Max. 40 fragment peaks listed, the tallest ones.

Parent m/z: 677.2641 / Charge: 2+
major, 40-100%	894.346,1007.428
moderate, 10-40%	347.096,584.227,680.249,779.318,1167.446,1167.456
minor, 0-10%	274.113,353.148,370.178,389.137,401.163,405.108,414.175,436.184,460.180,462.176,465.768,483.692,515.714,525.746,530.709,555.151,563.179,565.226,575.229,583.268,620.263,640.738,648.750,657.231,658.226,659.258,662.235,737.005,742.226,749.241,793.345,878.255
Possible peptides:
#1 GEC(+57.02)IDVDEC(+57.02)EK | 0.99
Elemental formula: C52H84N14O24S2 | Calculated monoisotopic mass: 1352.5224 Da | Error: -6.5 ppm | Cleavages seen: 8 of 10 | Species: Mus musculus
Annotation:
- 347.096: b(3)
- 436.184: y(3)
- 460.180: b(4)
- 565.226: y(4)
- 575.229: y(9)-H2O^2
- 584.227: y(9)^2
- 648.750: y(10)^2
- 662.235: y(5)-H2O
- 680.249: y(5)
- 779.318: y(6)
- 894.346: y(7)
- 1007.428: y(8)
- 1167.456: y(9)

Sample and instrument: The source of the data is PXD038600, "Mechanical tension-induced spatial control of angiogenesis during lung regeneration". Sample: Mus musculus. The enzyme used for digestion was trypsin. The instrument was Q Exactive HF.